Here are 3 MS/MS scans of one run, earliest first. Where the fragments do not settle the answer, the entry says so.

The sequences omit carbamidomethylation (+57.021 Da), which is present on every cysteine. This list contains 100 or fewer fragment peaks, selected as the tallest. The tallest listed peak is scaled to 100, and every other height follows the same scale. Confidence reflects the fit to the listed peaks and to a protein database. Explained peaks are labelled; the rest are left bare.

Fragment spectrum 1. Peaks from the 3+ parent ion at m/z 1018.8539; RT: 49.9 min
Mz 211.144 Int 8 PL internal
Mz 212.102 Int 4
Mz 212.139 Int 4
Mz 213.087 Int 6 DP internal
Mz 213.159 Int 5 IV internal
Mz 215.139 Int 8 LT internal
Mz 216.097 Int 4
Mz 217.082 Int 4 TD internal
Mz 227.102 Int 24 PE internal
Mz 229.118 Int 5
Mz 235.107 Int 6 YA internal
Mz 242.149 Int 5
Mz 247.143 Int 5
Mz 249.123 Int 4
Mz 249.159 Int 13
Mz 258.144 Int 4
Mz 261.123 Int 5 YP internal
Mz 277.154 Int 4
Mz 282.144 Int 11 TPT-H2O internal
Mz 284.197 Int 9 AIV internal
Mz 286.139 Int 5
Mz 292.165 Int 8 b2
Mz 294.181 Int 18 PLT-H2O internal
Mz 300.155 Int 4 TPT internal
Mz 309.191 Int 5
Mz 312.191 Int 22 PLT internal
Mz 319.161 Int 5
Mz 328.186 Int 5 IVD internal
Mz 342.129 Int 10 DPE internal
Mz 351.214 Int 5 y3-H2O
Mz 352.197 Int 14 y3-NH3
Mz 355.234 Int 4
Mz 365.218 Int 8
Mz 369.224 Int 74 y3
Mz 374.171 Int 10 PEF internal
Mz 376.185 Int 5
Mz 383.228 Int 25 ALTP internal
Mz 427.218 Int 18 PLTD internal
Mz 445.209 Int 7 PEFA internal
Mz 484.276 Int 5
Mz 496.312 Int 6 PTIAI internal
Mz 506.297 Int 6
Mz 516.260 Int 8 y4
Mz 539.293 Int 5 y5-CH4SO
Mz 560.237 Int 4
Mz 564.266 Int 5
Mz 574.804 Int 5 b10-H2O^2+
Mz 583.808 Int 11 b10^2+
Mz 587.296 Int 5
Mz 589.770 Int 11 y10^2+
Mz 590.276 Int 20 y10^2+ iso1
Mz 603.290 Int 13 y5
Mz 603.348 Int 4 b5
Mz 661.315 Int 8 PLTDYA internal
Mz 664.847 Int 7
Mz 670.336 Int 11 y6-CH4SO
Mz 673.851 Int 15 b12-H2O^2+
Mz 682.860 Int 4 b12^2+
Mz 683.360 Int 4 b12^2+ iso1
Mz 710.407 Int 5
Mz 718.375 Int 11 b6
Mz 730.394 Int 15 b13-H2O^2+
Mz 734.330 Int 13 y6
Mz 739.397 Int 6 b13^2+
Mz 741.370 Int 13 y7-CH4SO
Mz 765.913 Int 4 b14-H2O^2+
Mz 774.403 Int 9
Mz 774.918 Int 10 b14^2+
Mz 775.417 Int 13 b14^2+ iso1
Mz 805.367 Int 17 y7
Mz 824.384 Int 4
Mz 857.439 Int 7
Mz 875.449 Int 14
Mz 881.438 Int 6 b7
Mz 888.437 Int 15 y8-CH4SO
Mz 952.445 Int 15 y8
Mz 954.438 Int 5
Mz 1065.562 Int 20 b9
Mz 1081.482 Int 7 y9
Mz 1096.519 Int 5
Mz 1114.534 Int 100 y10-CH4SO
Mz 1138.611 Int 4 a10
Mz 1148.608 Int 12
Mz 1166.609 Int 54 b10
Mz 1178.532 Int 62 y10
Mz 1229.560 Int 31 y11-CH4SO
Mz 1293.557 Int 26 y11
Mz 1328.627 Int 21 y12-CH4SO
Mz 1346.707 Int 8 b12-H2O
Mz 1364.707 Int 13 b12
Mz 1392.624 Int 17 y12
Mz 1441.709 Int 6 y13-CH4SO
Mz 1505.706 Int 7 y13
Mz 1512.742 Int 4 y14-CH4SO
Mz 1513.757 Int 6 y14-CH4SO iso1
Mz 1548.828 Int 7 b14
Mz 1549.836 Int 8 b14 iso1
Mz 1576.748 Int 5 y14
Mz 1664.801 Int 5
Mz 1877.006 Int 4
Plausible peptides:
1. KYPLTDYALTPTIAIVDPEFAMSM[Oxidation]PPR isolated at M+1, 0.95

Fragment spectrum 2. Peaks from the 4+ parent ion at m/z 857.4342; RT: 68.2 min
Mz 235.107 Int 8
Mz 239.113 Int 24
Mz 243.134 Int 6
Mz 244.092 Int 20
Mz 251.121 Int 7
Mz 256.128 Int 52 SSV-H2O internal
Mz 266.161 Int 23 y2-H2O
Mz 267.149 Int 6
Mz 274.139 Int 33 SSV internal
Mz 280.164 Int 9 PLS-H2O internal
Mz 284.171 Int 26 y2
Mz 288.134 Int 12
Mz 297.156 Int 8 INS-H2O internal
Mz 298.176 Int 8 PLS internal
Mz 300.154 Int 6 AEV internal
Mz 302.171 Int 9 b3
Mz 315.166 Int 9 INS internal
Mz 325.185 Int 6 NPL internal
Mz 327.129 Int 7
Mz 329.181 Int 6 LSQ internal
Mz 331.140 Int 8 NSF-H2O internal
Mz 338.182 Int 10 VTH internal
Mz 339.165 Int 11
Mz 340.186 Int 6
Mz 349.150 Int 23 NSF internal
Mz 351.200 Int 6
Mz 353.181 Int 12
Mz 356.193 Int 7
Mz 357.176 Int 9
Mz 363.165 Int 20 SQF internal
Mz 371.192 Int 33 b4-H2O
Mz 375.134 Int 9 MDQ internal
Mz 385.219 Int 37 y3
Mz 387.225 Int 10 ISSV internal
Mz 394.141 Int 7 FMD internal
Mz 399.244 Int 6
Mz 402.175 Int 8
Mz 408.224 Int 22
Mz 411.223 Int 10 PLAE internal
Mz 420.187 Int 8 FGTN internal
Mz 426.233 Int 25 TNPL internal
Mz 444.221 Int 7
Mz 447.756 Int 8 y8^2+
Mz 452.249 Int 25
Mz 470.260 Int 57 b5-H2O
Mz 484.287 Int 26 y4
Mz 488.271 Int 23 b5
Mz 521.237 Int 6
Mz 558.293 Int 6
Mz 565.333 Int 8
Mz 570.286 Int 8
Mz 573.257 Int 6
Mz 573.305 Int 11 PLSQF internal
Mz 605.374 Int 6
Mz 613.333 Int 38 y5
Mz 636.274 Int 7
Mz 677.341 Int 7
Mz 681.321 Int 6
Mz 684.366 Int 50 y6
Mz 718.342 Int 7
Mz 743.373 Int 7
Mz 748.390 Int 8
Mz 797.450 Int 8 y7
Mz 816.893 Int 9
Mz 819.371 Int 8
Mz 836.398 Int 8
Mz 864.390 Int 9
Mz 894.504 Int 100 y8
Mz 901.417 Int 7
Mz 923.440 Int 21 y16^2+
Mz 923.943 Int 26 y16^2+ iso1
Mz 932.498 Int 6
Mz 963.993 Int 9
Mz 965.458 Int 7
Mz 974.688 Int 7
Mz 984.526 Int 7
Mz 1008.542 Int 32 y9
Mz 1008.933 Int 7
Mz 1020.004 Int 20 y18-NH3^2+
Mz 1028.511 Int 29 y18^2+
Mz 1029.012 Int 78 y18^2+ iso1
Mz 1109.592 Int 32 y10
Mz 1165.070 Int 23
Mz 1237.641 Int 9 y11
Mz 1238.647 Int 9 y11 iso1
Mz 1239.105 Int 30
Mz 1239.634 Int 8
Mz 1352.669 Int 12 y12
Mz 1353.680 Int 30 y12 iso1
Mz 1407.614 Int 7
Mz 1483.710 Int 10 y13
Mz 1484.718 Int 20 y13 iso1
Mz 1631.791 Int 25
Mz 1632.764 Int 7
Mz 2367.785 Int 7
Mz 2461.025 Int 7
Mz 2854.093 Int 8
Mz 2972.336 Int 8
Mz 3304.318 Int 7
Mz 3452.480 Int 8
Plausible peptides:
1. TISSVINSFFGTNPLSQFMDQTNPLAEVTHK isolated at M+3, 0.50
2. TISSVINSFFGTNPLSQFMDQ[Deamidated]TNPLAEVTHK isolated at M+2, 0.30
3. TISSVINSFFGTN[Deamidated]PLSQFMDQTNPLAEVTHK isolated at M+2, 0.10
The 1 Da shift has two readings: isotope or deamidation.

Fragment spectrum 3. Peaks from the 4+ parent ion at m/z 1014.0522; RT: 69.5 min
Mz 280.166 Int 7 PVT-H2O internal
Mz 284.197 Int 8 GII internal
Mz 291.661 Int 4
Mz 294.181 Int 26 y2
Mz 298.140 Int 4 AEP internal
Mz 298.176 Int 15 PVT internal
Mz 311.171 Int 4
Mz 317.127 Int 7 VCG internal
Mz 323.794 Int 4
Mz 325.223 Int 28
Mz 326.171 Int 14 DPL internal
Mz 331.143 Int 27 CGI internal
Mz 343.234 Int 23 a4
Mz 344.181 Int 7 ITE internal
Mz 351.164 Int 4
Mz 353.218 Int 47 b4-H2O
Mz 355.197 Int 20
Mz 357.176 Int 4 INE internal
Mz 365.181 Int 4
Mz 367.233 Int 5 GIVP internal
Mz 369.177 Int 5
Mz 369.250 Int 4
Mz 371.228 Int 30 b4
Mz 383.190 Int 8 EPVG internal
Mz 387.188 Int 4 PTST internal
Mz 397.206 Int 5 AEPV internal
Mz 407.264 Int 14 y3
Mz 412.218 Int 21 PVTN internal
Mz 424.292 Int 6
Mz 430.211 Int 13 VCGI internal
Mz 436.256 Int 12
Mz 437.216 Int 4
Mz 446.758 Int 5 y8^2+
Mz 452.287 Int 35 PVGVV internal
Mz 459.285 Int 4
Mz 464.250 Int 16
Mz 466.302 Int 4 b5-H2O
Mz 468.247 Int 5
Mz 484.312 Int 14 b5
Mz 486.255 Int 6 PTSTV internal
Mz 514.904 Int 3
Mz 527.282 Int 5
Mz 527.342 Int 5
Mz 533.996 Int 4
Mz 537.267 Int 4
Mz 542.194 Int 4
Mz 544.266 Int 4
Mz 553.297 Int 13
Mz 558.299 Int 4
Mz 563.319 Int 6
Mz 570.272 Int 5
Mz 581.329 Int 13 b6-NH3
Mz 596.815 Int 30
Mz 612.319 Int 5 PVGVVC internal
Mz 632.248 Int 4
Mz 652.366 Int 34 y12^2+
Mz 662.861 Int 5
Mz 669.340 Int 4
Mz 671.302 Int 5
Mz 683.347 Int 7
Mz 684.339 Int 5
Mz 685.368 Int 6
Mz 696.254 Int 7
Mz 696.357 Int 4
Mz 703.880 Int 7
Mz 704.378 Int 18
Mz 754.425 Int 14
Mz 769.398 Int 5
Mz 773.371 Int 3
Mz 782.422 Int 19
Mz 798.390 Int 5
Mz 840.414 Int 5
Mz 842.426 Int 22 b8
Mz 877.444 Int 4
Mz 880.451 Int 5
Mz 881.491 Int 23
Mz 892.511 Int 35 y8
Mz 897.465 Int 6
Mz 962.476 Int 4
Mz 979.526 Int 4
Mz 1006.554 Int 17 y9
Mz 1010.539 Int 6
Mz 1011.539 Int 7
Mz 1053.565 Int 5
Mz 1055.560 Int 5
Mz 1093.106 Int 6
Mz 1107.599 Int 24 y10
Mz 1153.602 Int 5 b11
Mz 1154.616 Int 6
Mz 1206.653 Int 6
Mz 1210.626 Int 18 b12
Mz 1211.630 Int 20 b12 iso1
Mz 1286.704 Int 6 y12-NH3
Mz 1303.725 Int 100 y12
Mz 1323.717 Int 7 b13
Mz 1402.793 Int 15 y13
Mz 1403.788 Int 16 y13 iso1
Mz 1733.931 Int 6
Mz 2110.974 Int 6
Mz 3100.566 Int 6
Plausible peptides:
1. TVGIINEDPLTGITEIAEPVGVVCGIVPVTNPTSTVIFK isolated at M+3, 0.90

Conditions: Digestion was done with trypsin. The measurements used Q Exactive as the mass spectrometer and HCD for fragmentation.